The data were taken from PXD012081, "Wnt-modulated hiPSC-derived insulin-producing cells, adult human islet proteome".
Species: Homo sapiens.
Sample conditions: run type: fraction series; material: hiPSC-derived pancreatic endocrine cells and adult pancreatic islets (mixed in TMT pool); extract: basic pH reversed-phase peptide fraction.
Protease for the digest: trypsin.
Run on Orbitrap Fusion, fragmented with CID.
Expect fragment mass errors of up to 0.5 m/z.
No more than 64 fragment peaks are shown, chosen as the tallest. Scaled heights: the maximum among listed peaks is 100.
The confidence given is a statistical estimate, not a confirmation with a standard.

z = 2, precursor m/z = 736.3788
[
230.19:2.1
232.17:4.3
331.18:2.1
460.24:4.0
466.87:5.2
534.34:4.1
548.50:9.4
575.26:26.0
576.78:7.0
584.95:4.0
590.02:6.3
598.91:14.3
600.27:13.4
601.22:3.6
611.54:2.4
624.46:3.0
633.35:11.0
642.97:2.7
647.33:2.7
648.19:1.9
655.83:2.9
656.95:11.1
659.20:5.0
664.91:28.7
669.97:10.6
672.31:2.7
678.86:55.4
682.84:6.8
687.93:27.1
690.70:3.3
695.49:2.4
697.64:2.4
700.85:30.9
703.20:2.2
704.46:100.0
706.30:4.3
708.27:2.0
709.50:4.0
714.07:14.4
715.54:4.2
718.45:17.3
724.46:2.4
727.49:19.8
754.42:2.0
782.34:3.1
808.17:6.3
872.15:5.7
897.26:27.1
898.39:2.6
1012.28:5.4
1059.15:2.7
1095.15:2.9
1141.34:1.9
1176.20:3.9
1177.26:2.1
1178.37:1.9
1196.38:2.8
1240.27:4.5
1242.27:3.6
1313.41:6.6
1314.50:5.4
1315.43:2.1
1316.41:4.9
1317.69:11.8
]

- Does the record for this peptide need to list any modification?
  Yes. What should be reported: a TMT 6/10/11-plex tag on the N-terminus, a TMT 6/10/11-plex tag on K4 and carbamidomethylation on C7.

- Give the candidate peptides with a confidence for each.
  1) [TMT6plex]-TEDK[TMT6plex]YTC[Carbamidomethyl]P (prob. 99%)

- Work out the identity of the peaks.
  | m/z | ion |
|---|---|
| 678.86 | b7++ |
| 897.26 | y5 |
| 575.26 | b3 |
| 727.49 | parent-H2O++ |
| 598.91 | b6++ |
| 548.50 | b5++ |
| 1012.28 | y6 |
| 460.24 | b2 |
| 1196.38 | b6 |
| 898.39 | y5 M+1 |
| 331.18 | b1 |
| 1141.34 | y7 |

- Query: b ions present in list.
  b1, b2, b3, b5, b6 and b7.

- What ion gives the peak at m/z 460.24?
  m/z 460.24 is labelled b2, which refers to the first 2 residues (TE), charge 1+.

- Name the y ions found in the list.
  y5, y6 and y7.

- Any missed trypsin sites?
  The sequence shows 1: after K4.